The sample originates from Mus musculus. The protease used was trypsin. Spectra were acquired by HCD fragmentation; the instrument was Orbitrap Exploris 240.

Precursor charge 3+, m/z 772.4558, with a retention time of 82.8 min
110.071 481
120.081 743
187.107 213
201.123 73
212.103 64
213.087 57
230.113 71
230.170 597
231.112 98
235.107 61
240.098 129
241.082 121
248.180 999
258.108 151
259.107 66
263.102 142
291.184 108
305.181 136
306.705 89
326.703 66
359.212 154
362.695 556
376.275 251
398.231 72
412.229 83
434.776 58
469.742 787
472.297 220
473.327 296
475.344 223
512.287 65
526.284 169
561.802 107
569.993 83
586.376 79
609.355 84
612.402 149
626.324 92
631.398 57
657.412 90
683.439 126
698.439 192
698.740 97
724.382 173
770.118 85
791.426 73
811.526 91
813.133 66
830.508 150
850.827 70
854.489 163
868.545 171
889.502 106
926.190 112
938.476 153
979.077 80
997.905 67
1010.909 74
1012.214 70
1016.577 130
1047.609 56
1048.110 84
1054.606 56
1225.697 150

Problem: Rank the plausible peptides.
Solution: [+229.1629]-LLGGQLGLEDFIFAHVK[+229.1629] (very high)

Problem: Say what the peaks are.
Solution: 376.275 = y1, 475.344 = y2, 612.402 = y3, 306.705 = y3^2+, 683.439 = y4, 830.508 = y5, 472.297 = y6^2+, 698.439 = b5, 811.526 = b6, 868.545 = b7, 1225.697 = b10, 110.071 = immonium H, 120.081 = immonium F, 230.170 = intact tag

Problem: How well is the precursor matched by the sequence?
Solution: With a calculated m/z of 772.4558, the error comes to 0.0 ppm.

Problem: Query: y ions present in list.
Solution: y1, y2, y3, y4, y5 and y6.